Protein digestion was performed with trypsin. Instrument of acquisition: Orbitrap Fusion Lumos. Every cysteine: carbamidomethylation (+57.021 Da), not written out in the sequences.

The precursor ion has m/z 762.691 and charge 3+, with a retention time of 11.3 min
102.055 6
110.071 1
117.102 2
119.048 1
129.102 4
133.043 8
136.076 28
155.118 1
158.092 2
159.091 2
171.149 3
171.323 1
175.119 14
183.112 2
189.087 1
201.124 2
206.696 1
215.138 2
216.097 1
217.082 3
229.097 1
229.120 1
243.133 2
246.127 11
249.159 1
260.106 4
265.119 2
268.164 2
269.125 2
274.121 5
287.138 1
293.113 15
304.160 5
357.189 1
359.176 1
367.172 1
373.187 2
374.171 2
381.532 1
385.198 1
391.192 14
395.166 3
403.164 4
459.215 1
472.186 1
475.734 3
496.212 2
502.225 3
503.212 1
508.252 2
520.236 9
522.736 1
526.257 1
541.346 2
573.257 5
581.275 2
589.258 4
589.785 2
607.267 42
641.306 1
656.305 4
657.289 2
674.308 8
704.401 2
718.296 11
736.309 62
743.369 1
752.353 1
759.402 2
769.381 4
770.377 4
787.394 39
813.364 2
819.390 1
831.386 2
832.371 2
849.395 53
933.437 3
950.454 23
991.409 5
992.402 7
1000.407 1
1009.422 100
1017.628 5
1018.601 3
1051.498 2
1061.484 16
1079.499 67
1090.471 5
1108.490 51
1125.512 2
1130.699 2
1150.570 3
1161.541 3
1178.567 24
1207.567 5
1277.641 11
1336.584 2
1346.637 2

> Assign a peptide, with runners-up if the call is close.
KNNTDTLYEVVCLESESER, probability 99%

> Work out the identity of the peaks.
102.055 immonium E, 133.043 immonium C(cam), 136.076 immonium Y, 158.092 y1-NH3, 175.119 y1, 189.087 TD-CO internal, 201.124 EV-CO internal, 215.138 TL internal, 216.097 NT internal, 217.082 TD internal, 229.120 EV internal, 243.133 LE internal, 246.127 CL-CO internal, 260.106 VC internal, 265.119 YE-CO internal, 274.121 CL internal, 287.138 b5++, 293.113 YE internal, 304.160 y2, 357.189 b3, 359.176 VVC internal, 373.187 y3-H2O, 374.171 y3-NH3, 385.198 b7-H2O++, 391.192 y3, 403.164 CLE internal, 475.734 b8++, 496.212 y8-H2O++, 502.225 y4-H2O, 503.212 y4-NH3, 520.236 y4, 573.257 b5, 581.275 b10-NH3++, 589.258 y5-H2O, 589.785 b10++, 607.267 y5, 656.305 b6-H2O, 657.289 b6-NH3, 674.308 b6, 718.296 y6-H2O, 736.309 y6, 759.402 a7, 769.381 b7-H2O, 787.394 b7, 831.386 y7-H2O, 832.371 y7-NH3, 849.395 y7, 933.437 b8-NH3, 950.454 b8, 991.409 y8-H2O, 992.402 y8-NH3, 1009.422 y8, 1051.498 a9, 1061.484 b9-H2O, 1079.499 b9, 1090.471 y9-H2O, 1108.490 y9, 1150.570 a10, 1161.541 b10-NH3, 1178.567 b10, 1207.567 y10, 1277.641 b11